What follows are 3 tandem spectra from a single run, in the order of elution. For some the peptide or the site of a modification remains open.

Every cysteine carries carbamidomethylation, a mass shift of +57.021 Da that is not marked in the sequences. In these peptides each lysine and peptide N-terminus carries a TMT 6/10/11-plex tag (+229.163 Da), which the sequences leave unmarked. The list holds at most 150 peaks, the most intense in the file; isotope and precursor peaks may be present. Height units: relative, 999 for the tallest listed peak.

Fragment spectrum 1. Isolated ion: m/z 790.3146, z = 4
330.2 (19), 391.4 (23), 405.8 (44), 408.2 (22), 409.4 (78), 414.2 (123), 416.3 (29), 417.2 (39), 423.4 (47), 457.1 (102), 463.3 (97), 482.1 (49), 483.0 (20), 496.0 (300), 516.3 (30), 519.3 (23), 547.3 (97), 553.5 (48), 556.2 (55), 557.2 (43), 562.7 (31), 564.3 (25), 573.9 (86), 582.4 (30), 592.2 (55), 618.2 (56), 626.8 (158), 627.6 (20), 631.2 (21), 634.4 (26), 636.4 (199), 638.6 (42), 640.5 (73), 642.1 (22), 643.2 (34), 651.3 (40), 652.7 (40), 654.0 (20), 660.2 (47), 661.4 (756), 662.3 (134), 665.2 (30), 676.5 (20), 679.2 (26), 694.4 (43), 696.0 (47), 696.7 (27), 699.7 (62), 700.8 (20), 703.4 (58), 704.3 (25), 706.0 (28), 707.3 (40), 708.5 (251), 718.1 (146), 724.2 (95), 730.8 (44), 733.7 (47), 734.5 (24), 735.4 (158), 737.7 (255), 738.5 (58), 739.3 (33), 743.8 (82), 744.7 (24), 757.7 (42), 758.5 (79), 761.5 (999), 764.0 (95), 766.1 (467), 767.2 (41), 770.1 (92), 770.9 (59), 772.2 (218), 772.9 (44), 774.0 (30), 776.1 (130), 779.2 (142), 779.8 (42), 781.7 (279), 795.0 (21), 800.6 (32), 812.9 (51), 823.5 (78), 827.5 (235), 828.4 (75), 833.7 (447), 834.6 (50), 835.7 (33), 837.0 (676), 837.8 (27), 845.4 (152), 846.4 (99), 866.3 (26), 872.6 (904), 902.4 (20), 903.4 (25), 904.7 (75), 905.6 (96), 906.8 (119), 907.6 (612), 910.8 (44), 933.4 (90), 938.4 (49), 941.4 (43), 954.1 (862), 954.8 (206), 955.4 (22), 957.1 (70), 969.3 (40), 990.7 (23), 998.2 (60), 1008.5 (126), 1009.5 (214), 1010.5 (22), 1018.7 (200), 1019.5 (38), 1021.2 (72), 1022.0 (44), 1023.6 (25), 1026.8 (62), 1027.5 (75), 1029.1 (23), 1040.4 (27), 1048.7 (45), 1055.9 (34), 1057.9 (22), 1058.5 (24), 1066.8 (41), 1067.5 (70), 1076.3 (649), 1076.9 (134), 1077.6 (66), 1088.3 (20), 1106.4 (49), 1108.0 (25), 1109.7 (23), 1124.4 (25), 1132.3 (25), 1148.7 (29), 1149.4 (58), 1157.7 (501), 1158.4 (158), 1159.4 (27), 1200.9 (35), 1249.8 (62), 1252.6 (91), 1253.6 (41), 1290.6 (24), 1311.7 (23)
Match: EGMNPSYDEYADSDEDQHDAY(+79.97)LER
How sure: 55%
Alternative assignments: EGMNPSYDEYADS(+79.97)DEDQHDAYLER, 40%
Same sequence; the site is what is uncertain.
From protein: FACT complex subunit SSRP1 (SSRP1, Q08945); Position in protein: 432-455
Peak annotations, assuming the first: y14++ (872.6); y15++ (954.1); b4 (661.4); y13++ (837.0); y17++ (1076.3); y18++ (1157.7); y20+++ (833.7); b10++ (708.5); b6-H2O or y20-H2O+++ (827.5); y18+++ (772.2); y16-H2O++ (1009.5); y16++ (1018.7); y15+++ (636.4); b6 (845.4); y12++ (779.2); b4 isotope (662.3); b7 (1008.5); b3 (547.3); b9 (1252.6); b5 (758.5); y4 (660.2); b9 isotope (1253.6); y3 (417.2); b2 (416.3)

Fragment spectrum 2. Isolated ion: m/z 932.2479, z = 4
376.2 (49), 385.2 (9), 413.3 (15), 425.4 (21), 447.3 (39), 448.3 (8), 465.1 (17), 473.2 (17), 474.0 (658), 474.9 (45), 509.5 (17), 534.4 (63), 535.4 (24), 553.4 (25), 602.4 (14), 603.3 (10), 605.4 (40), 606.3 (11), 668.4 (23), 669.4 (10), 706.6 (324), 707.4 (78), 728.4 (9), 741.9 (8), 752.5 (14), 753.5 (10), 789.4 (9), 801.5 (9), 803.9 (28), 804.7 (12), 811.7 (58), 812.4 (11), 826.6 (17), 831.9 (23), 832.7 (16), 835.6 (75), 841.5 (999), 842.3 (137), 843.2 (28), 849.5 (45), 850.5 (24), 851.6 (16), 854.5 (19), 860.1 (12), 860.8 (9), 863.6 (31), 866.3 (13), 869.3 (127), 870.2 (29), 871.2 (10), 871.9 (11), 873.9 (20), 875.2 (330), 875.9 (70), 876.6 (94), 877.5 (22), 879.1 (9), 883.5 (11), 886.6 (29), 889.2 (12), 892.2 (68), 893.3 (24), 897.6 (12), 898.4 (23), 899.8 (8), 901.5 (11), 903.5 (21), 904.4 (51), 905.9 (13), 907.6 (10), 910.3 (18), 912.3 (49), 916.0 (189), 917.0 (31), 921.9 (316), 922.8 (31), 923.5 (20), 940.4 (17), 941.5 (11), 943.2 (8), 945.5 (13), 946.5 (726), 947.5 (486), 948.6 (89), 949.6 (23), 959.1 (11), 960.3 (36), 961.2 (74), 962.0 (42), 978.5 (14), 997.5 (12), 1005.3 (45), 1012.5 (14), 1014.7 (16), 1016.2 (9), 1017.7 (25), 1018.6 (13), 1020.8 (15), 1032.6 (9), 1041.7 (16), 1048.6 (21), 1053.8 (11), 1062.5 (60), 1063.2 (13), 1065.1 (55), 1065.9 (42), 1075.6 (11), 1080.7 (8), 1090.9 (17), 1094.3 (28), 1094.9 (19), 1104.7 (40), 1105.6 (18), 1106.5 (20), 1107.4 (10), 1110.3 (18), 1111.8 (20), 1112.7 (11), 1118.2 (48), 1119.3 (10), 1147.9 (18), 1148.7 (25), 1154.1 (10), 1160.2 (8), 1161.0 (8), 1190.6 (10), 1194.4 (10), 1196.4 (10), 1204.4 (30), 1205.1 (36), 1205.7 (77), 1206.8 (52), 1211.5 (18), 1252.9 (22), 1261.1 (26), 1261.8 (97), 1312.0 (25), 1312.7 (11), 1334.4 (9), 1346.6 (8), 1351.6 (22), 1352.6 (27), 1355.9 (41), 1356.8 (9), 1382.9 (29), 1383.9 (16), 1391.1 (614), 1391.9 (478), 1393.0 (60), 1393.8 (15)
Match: FSGFGSGAGGKPLEGLSN(+0.98)GNNITSAPPFASAK
How sure: 80%
Alternative assignments: FSGFGSGAGGKPLEGLSNGN(+0.98)NITSAPPFASAK, 5%
Same sequence; the site is what is uncertain.
From protein: Nuclear pore complex protein Nup50 (NUP50, Q9UKX7); Position in protein: 73-104
Peak annotations, assuming the first: y7 (946.5); y7++ (474.0); b25++ (1391.1); y7 isotope (947.5); b11++ (706.6); b7 (869.3); y10 (1205.7); b16++ (961.2); y3 (534.4); y10 isotope (1206.8); y1 (376.2); y6 (849.5); y9 (1104.7); y4 (605.4); y2 (447.3); b7 isotope (870.2); y8 (1017.7); y3 isotope (535.4); y6 isotope (850.5); b4 (668.4); y16++ (903.5); y9 isotope (1105.6); y8 isotope (1018.6); y4 isotope (606.3); b4 isotope (669.4); y2 isotope (448.3)

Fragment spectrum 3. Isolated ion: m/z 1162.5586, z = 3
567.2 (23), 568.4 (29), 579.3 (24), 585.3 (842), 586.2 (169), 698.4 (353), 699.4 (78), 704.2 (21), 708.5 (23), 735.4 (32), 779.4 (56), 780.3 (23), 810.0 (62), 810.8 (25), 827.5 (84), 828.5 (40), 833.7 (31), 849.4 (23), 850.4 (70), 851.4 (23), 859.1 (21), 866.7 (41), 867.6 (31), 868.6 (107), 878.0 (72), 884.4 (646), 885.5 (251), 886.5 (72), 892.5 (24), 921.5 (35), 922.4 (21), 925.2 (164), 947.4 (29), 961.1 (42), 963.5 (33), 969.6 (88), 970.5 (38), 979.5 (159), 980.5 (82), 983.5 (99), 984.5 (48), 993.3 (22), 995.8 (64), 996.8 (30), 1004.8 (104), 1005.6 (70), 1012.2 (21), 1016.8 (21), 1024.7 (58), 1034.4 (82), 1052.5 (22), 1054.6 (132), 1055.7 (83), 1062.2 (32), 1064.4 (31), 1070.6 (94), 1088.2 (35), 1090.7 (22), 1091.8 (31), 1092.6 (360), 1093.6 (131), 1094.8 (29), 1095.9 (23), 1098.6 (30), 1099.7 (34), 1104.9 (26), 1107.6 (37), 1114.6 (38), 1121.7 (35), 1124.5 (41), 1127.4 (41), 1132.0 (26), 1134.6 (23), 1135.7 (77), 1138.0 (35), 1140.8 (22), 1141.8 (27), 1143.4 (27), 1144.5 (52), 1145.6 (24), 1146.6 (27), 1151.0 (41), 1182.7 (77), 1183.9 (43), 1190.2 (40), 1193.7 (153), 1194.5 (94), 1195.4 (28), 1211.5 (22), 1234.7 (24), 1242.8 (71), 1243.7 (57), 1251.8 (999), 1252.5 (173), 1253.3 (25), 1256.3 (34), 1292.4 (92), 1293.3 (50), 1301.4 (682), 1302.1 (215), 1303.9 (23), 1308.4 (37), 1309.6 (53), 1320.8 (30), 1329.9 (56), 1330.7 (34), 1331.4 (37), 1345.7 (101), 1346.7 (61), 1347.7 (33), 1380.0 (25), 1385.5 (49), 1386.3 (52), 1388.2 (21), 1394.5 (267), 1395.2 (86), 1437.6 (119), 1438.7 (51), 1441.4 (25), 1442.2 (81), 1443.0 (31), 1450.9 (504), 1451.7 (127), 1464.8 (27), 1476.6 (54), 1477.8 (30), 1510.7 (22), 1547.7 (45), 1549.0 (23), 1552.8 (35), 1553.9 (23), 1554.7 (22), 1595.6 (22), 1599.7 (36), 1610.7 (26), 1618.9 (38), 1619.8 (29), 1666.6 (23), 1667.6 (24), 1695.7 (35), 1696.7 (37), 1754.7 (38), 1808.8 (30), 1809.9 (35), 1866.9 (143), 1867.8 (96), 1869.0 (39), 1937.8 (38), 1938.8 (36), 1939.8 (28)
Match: AFMEAAEITDEDNSIAAMYQAVGELPQANR picked at isotope +1
How sure: 95%
Cleavages seen: 19 of 29; From protein: Rac GTPase-activating protein 1 (RACGAP1, Q9H0H5); Position in protein: 441-470
Peak annotations: b21++ (1251.8); y5 (585.3); b22++ (1301.4); y8 (884.4); b25++ (1450.9); b8 (1092.6); y6 (698.4); b24++ (1394.5); y8 isotope (885.5); y5 isotope (586.2); b15-H2O++ (925.2); b7 (979.5); b9 (1193.7); b15 (1866.9); y10 (1054.6); b8 isotope (1093.6); b11 (1437.6); b17++ (1004.8); y12 (1345.7); y9 (983.5); b15 isotope (1867.8); b18++ (1070.6); b9 isotope (1194.5); b22-H2O++ (1292.4); b16++ (969.6); y7 (827.5); y10 isotope (1055.7); b7 isotope (980.5); y6 isotope (699.4); y11 (1182.7); b6 (850.4); y12 isotope (1346.7); b5 (779.4); b11 isotope (1438.7); y9 isotope (984.5); y11 isotope (1183.9); y7 isotope (828.5); b12 (1552.8); y21++ (1146.6); b3 (579.3); b12 isotope (1553.9); b6 isotope (851.4); b5 isotope (780.3)

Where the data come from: The sample was sourced from Homo sapiens. Sample details: fraction: 2. Proteolysis: trypsin. Recorded with CID fragmentation (instrument: Orbitrap Fusion Lumos). Fragment tolerance: 0.5 m/z.